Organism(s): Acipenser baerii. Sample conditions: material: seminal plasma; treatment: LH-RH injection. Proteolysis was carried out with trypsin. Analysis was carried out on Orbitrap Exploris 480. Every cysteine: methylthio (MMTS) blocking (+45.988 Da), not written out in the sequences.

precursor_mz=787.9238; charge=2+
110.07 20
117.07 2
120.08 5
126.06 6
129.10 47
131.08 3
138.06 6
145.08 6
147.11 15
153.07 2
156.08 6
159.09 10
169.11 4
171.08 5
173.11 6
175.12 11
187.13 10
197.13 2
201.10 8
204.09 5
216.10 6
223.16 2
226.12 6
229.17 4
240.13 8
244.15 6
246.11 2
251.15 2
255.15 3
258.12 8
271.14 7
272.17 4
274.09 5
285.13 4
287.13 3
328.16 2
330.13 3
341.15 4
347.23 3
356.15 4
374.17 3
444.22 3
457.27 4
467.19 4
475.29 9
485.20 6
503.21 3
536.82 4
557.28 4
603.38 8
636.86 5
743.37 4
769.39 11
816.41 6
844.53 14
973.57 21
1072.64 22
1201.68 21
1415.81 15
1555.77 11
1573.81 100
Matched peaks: y1 at 147.11 | y3 at 347.23 | y5 at 475.29 | y6 at 603.38 | y8 at 844.53 | y9 at 973.57 | y10 at 1072.64 | y10 2+ at 536.82 | y11 at 1201.68 | y12 2+ at 636.86 | b5 at 374.17 | b6 at 503.21 | y1-H2O at 129.10 | y5-H2O at 457.27 | b5-H2O at 356.15 | b6-H2O at 485.20 | a2 at 117.07 | internal GAS at 216.10 | internal SGT at 246.11
Interpretation: GSGTAEVELQKGASLK 0.99
PTMs: none; Bond coverage: 9 of 15; Precursor neutral mass: 1573.833 Da; Residues whose order the peaks leave open: G1-T4, L9-Q10, G12-A13, S14-L15